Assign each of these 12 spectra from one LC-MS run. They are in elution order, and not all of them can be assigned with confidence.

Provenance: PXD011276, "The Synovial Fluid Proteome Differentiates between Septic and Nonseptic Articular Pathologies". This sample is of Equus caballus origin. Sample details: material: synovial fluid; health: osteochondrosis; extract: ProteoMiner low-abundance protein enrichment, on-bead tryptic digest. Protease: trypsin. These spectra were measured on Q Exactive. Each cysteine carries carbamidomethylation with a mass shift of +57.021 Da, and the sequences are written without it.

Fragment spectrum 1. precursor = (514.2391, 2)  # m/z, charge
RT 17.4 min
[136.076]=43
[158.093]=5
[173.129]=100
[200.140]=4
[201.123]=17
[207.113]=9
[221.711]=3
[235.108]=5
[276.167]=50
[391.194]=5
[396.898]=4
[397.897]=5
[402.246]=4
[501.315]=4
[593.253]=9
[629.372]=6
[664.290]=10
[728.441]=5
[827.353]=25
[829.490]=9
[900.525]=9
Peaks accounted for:
276.167: y2+ +TR
391.194: y3+ +D
593.253: y5+ +SD
664.290: y6+ +A
827.353: y7+ +Y
201.123: b2+ +TV
158.093: y1-NH3+
173.129: a2+
207.113: internal YA-CO
235.108: internal YA
136.076: Y immonium
Proposed peptide: TVYASDDTR (prob. 0.99)
PTMs: none
Calculated mass: 1026.4618 Da
Mass error: +1.8 ppm
Cleavages seen: 5 of 8
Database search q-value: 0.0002
Taxon: Equus caballus
Likely interfering peptide: KATVQVVAGR, 2+, precursor 514.82. Ions: b2+ 200.140, y4+ 402.246, y5+ 501.315, y6+ 629.372, y7+ 728.441, y8+ 829.490, y9+ 900.525

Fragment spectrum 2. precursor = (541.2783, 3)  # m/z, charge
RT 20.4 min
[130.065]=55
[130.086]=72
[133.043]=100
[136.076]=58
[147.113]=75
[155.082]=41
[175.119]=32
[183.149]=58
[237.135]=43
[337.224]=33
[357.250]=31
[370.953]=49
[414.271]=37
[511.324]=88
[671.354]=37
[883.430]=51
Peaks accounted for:
147.113: y1+ +K
357.250: y3+ +PI
414.271: y4+ +G
511.324: y5+ +P
671.354: y6+ +C
883.430: y8+ +PD
130.086: y1-NH3+
155.082: internal PG
237.135: internal VH
133.043: C(cam) immonium
Proposed peptide: KIVHTCPDCPGPIK (prob. 0.90)
PTMs: only the fixed ones
Calculated mass: 1620.8116 Da
Mass error: +0.9 ppm
Cleavages seen: 6 of 13
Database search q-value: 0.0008
Taxon: Equus caballus

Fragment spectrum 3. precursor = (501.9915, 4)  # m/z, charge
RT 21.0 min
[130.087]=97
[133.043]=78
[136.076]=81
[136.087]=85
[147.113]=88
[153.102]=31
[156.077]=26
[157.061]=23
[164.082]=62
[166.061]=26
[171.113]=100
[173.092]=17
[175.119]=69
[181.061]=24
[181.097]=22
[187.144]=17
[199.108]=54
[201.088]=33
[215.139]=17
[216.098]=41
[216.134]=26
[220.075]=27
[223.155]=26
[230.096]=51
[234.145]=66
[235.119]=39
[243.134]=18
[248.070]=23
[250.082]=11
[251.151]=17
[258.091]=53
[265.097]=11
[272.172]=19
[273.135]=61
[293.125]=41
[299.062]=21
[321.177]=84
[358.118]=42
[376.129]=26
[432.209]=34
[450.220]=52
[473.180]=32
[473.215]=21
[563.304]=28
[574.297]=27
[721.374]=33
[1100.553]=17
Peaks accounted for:
147.113: y1+ +K
234.145: y2+ +S
321.177: y3+ +S
450.220: y4+ +E
563.304: y5+ +I
721.374: y7+ +GT
1100.553: y10+ +IEH
199.108: b2+ +TP
130.087: y1-NH3+
216.134: y2-H2O+
432.209: y4-H2O+
181.097: b2-H2O+
171.113: a2+
358.118: internal CSQ-H2O
376.129: internal CSQ
473.180: internal PCSQ
574.297: internal PPHIE
133.043: C(cam) immonium
Proposed peptide: TPCSQPPHIEHGTIESSK (prob. 0.90)
PTMs: only the fixed ones
Calculated mass: 2003.9371 Da
Mass error: -0.1 ppm
Cleavages seen: 8 of 17
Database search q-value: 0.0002
Taxon: Equus caballus

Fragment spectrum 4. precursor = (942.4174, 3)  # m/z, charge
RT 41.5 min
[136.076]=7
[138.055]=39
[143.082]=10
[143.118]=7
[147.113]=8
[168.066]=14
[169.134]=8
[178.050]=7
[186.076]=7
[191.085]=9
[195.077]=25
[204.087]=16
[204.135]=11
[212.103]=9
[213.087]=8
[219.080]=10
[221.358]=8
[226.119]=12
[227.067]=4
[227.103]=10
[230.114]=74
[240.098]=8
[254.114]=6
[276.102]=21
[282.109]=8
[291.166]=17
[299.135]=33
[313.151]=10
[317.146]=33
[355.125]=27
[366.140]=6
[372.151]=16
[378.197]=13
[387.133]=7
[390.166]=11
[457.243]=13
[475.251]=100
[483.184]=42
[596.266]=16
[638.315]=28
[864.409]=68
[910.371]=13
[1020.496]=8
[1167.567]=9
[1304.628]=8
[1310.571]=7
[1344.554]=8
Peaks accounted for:
147.113: y1+ +K
204.135: y2+ +G
291.166: y3+ +S
378.197: y4+ +S
475.251: y5+ +P
638.315: y6+ +Y
864.409: y8+ +PE
1020.496: y10+ +GV
1167.567: y11+ +F
1304.628: y12+ +H
230.114: b2+ +TQ
317.146: b3+ +S
457.243: y5-H2O+
212.103: b2-H2O+
213.087: b2-NH3+
299.135: b3-H2O+
191.085: internal SM-CO
219.080: internal SM
227.103: internal PE
276.102: internal SMG
390.166: internal PEY
136.076: Y immonium
Proposed peptide: TQSMGLGSDGFTDSHHFGVPEYPSSGK (prob. 0.90)
PTMs: none
Calculated mass: 2824.2399 Da
Mass error: -3.4 ppm
Cleavages seen: 12 of 26
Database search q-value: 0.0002

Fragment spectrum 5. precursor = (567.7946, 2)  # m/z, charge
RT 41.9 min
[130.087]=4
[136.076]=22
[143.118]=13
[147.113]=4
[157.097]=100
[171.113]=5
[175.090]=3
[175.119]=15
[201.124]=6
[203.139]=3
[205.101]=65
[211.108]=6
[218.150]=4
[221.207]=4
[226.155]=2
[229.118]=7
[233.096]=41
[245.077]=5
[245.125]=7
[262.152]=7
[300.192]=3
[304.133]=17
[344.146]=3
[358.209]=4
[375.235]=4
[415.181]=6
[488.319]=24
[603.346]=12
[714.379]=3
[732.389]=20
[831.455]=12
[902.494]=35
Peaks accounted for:
175.119: y1+ +R
262.152: y2+ +S
375.235: y3+ +I
488.319: y4+ +I
603.346: y5+ +D
732.389: y6+ +E
831.455: y7+ +V
902.494: y8+ +A
233.096: b2+ +TM
304.133: b3+ +A
245.125: y2-NH3+
358.209: y3-NH3+
714.379: y6-H2O+
205.101: a2+
143.118: internal AV-CO
171.113: internal AV
201.124: internal IS
211.108: internal VE-H2O
229.118: internal VE
245.077: internal ED
344.146: internal VED
415.181: internal AVED
Proposed peptide: TMAVEDIISR (prob. 0.99)
PTMs: none
Calculated mass: 1133.5751 Da
Mass error: -0.4 ppm
Cleavages seen: 8 of 9
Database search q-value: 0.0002
Taxon: Equus caballus

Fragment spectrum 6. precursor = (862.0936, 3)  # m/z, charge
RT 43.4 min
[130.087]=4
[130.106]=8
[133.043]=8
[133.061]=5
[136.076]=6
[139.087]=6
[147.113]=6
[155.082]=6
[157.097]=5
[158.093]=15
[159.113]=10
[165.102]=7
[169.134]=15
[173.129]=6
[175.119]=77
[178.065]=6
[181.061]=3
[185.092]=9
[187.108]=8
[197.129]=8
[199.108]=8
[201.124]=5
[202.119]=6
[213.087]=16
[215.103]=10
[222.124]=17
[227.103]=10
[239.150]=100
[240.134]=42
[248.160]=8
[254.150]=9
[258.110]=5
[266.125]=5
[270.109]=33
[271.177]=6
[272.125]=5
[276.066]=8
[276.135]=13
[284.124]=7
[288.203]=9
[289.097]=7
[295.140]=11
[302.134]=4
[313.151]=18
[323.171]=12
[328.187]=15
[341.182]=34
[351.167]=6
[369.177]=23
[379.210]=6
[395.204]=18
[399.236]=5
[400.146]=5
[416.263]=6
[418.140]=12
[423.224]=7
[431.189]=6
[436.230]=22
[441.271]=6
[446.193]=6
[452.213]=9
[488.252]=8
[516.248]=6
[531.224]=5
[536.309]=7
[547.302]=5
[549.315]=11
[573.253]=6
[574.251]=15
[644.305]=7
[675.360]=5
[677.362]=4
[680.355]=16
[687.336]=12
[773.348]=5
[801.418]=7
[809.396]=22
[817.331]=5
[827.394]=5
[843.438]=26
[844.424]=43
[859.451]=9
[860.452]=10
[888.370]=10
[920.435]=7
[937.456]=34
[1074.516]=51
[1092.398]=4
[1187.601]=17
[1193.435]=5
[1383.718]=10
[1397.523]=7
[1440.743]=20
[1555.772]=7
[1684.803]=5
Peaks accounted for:
175.119: y1+ +R
379.210: y3+ +GF
436.230: y4+ +G
549.315: y5+ +I
680.355: y6+ +M
809.396: y7+ +E
937.456: y8+ +Q
1074.516: y9+ +H
1187.601: y10+ +I
1383.718: y12+ +PV
1440.743: y13+ +G
1555.772: y14+ +D
1684.803: y15+ +E
158.093: y1-NH3+
920.435: y8-NH3+
239.150: b2-H2O+
240.134: b2-NH3+
452.213: b4-NH3+
254.150: internal GPV
270.109: internal PDG
272.125: internal DGV
341.182: internal KPD
369.177: internal PDGV
516.248: internal PDGVF
644.305: internal PDGVFQ
Proposed peptide: QKPDGVFQEDGPVIHQEMIGGFR (prob. 0.99)
PTMs: none
Calculated mass: 2583.2540 Da
Mass error: +1.9 ppm
Cleavages seen: 13 of 22
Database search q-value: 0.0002
Taxon: Equus caballus

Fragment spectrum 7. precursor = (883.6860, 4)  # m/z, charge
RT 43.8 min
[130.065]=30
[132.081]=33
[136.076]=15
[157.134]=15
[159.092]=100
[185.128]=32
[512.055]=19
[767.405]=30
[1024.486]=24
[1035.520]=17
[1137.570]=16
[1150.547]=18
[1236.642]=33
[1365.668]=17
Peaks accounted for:
1035.520: y8+
1150.547: y9+ +D
1365.668: y11+ +SK
185.128: b2+ +LA
767.405: b8+
1024.486: b10+ +PC
1137.570: b11+ +L
1236.642: b12+ +V
157.134: a2+
159.092: W immonium
Proposed peptide: LAVTTHGSPCLVWASSDAEALSKDQDFNREVK (prob. 0.90)
PTMs: only the fixed ones
Calculated mass: 3530.7100 Da
Mass error: +1.4 ppm
Cleavages seen: 8 of 31
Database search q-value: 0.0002
Taxon: Equus caballus

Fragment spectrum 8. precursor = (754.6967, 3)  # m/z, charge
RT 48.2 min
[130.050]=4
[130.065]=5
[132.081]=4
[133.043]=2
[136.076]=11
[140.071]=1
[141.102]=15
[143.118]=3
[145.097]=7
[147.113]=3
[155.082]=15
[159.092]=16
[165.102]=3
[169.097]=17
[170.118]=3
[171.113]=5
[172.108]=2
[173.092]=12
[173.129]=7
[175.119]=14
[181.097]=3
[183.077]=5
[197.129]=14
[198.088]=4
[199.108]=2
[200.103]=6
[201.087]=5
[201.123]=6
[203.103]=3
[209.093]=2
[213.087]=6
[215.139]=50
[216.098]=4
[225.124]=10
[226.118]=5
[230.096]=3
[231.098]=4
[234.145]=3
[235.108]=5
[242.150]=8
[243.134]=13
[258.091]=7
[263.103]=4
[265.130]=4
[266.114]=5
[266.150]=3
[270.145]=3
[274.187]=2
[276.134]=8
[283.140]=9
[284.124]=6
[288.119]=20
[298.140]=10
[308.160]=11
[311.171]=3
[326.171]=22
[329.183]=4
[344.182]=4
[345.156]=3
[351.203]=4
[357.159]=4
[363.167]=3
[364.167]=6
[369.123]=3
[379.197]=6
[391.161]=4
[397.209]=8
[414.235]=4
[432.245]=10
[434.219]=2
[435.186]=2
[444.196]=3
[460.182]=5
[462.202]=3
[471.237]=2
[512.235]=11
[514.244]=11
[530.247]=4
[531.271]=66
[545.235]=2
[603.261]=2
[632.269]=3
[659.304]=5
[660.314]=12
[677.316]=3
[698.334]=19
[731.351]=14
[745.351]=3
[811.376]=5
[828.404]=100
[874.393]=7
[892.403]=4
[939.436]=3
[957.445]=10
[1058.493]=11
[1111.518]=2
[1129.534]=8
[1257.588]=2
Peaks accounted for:
175.119: y1+ +R
274.187: y2+ +V
434.219: y3+ +C
531.271: y4+ +P
660.314: y5+ +E
731.351: y6+ +A
828.404: y7+ +P
957.445: y8+ +E
1058.493: y9+ +T
1129.534: y10+ +A
1257.588: y11+ +Q
243.134: b2+ +EI
344.182: b3+ +T
530.247: b5+ +AD
677.316: b6+ +F
892.403: b8+ +QS
514.244: y4-NH3+
811.376: y7-NH3+
939.436: y8-H2O+
1111.518: y10-H2O+
225.124: b2-H2O+
326.171: b3-H2O+
397.209: b4-H2O+
512.235: b5-H2O+
659.304: b6-H2O+
874.393: b8-H2O+
215.139: a2+
141.102: internal PA-CO
145.097: internal TA-CO
155.082: internal TA-H2O
169.097: internal PA
172.108: internal QA-CO
173.092: internal TA
173.129: internal SL-CO
183.077: internal AE-H2O
198.088: internal QS-H2O
200.103: internal QA
201.087: internal AE
201.123: internal SL
203.103: internal TE-CO
213.087: internal TE-H2O
216.098: internal QS
230.096: internal PC-CO
231.098: internal TE
235.108: internal DF-CO
242.150: internal LQ
258.091: internal PC
263.103: internal DF
276.134: internal FQ
288.119: internal TAD
298.140: internal EPA
311.171: internal QSL-H2O
329.183: internal QSL
345.156: internal FQS-H2O
357.159: internal PCV
363.167: internal FQS
391.161: internal DFQ
414.235: internal LQAT
435.186: internal TADF
462.202: internal ADFQ
133.043: C(cam) immonium
Proposed peptide: EITADFQSLQATEPAEPCVR (prob. 0.99)
PTMs: only the fixed ones
Calculated mass: 2261.0634 Da
Mass error: +2.1 ppm
Cleavages seen: 16 of 19
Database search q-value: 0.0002
Taxon: Equus caballus

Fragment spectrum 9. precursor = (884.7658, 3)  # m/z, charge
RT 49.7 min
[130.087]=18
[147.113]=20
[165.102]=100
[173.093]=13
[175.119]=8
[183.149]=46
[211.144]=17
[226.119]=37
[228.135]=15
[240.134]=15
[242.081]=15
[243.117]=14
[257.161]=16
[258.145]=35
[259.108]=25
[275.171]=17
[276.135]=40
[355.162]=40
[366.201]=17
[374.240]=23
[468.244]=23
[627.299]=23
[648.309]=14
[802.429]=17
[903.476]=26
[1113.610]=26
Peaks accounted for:
147.113: y1+ +K
275.171: y2+ +Q
374.240: y3+ +V
366.201: y6++ +EDI
802.429: y7+ +A
903.476: y8+ +T
1113.610: y10+ +PL
276.135: b2+ +FQ
130.087: y1-NH3+
257.161: y2-H2O+
258.145: y2-NH3+
259.108: b2-NH3+
173.093: internal TA
183.149: internal PL-CO
211.144: internal PL
228.135: internal VQ
627.299: internal PLTAED
648.309: internal PDGLHQ
Proposed peptide: FQDDPDGLHQLDGTPLTAEDIVQK (prob. 0.90)
PTMs: none
Calculated mass: 2651.2715 Da
Mass error: +1.5 ppm
Cleavages seen: 8 of 23
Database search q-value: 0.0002
Taxon: Equus caballus

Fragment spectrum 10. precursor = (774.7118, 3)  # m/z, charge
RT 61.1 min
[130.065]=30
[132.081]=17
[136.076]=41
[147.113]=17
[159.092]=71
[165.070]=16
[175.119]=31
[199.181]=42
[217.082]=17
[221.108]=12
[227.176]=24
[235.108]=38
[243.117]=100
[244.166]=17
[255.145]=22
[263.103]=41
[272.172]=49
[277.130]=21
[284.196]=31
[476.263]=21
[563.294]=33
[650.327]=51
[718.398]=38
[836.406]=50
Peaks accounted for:
175.119: y1+ +R
272.172: y2+ +P
476.263: y4+ +GF
563.294: y5+ +S
650.327: y6+ +S
836.406: y7+ +W
227.176: b2+ +LL
284.196: b3+ +G
255.145: y2-NH3+
199.181: a2+
217.082: internal SE
159.092: W immonium
Proposed peptide: LLGLSEITCEANGQWSSGFPR (prob. 0.90)
PTMs: only the fixed ones
Calculated mass: 2321.1110 Da
Mass error: +1.1 ppm
Cleavages seen: 8 of 20
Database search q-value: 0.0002
Taxon: Equus caballus

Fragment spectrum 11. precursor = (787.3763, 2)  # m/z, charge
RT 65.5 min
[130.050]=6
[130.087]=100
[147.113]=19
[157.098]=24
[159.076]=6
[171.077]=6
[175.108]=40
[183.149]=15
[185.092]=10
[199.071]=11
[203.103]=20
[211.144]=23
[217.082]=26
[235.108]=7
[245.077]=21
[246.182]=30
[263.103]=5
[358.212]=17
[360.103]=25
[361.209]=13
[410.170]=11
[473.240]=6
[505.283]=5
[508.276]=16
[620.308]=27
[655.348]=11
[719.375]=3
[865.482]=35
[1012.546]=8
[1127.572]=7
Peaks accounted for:
147.113: y1+ +K
246.182: y2+ +V
361.209: y3+ +D
508.276: y4+ +F
655.348: y5+ +F
865.482: y7+ +PL
1012.546: y8+ +F
1127.572: y9+ +D
203.103: b2+ +TT
130.087: y1-NH3+
185.092: b2-H2O+
175.108: a2+
183.149: internal PL-CO
199.071: internal TD-H2O
211.144: internal PL
217.082: internal TD
235.108: internal DF-CO
245.077: internal DE
263.103: internal DF
358.212: internal FPL
360.103: internal DED
410.170: internal FFD
473.240: internal DFPL
505.283: internal FPLF
620.308: internal PLFFD
719.375: internal PLFFDV
Proposed peptide: TTDEDFPLFFDVK (prob. 0.99)
PTMs: none
Calculated mass: 1572.7348 Da
Mass error: +2.1 ppm
Cleavages seen: 9 of 12
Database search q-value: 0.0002
Taxon: Equus caballus

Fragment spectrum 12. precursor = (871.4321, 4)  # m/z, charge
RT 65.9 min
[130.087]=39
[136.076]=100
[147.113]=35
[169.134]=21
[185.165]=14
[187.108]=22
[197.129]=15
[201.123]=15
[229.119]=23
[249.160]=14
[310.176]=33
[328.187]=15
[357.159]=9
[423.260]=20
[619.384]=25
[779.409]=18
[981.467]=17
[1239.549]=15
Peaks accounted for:
147.113: y1+ +K
310.176: y2+ +Y
423.260: y3+ +L
619.384: y5+ +PV
779.409: y6+ +C
981.467: y8+ +SD
1239.549: y10+ +EE
130.087: y1-NH3+
169.134: internal PV-CO
197.129: internal PV
201.123: internal LD-CO
229.119: internal LD
328.187: internal VLD
357.159: internal CPV
136.076: Y immonium
Proposed peptide: IADAHVDKAESAAVYYLVLDVEESDCPVLYK (prob. 0.60)